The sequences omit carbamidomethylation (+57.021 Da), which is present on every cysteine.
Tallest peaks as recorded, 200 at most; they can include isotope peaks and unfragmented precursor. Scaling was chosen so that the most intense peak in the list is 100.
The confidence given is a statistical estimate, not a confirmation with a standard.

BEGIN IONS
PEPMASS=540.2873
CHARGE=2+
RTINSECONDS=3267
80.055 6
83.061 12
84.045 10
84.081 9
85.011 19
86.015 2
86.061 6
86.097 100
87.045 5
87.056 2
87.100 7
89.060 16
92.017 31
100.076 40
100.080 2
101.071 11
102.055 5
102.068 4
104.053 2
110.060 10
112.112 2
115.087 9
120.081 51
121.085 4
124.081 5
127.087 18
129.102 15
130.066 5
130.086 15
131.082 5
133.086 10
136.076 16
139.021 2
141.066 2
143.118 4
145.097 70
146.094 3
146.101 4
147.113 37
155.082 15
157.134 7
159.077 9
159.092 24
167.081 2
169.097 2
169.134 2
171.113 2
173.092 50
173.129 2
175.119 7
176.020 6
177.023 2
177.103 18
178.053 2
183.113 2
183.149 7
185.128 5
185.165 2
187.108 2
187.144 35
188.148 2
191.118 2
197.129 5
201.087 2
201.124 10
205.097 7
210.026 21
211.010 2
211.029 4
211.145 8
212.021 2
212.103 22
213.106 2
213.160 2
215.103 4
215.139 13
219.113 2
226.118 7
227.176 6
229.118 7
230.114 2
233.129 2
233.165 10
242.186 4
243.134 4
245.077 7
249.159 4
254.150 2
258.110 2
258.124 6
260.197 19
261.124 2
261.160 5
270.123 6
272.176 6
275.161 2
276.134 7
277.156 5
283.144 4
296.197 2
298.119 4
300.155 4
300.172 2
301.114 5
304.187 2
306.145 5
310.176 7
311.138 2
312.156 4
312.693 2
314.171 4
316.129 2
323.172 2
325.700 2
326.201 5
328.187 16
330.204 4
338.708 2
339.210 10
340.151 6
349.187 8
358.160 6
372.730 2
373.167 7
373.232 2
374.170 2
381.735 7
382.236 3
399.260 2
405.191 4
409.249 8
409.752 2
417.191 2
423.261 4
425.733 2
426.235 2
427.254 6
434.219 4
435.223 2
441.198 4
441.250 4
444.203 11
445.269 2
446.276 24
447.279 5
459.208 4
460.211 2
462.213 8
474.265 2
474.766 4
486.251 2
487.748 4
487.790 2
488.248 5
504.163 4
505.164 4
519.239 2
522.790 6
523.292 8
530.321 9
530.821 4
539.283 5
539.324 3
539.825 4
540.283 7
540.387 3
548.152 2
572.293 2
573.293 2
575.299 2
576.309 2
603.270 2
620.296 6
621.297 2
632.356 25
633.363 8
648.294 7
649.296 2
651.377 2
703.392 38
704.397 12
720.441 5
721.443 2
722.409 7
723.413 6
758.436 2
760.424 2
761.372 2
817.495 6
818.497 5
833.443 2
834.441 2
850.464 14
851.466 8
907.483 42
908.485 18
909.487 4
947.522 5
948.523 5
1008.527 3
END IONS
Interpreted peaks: 84.081 imm. K-NH3, 86.097 imm. L/I, 87.100 imm. L/I 13C, 120.081 imm. F, 121.085 imm. F 13C, 129.102 y1-H2O, 130.086 y1-NH3, 131.082 int(TG-CO), 141.066 int(TG-H2O), 145.097 a2, 146.101 a2 13C, 147.113 y1, 155.082 b2-H2O, 159.077 int(TG), 159.092 imm. W, 173.092 b2, 177.103 int(GF-CO), 191.118 int(FA-CO), 205.097 int(GF), 212.103 b3-H2O, 213.106 b3-H2O 13C, 219.113 int(FA), 230.114 b3, 242.186 y2-H2O, 258.124 int(AW), 260.197 y2, 272.176 int(WI-CO), 276.134 int(GFA), 300.172 int(WI), 306.145 int(TGF), 373.167 int(WW), 374.170 int(WW) 13C, 405.191 int(FAW), 425.733 y6++, 426.235 y6++ 13C, 444.203 int(AWW), 446.276 y3, 447.279 y3 13C, 462.213 int(GFAW), 486.251 int(WWI), 632.356 y4, 633.363 y4 13C, 703.392 y5, 704.397 y5 13C, 850.464 y6, 851.466 y6 13C, 907.483 y7, 908.485 y7 13C, 909.487 y7 13C2, 1008.527 y8
Sequence: ATGFAWWIK (99%)
Bonds covered: 8 of 8; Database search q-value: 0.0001; Protein match: 4-alpha-glucanotransferase (malQ, P72785); Position in protein: 275-283; Order not fixed by the main ion series: none

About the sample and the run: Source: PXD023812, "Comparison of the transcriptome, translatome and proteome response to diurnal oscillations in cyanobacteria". Source species: Synechocystis sp. PCC 6803 substr. GT-I. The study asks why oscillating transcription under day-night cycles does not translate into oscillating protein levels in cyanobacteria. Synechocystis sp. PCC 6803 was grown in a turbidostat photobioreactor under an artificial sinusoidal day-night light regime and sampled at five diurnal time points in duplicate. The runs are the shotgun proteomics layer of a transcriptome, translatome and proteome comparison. Sample conditions: strain: PCC 6803 substrain GT-I; material: cells; medium: BG-11; setting: turbidostat photobioreactor, artificial day-night light regime, 7% CO2. Proteolysis: trypsin. Mass spectrometer Q Exactive HF, fragmentation HCD.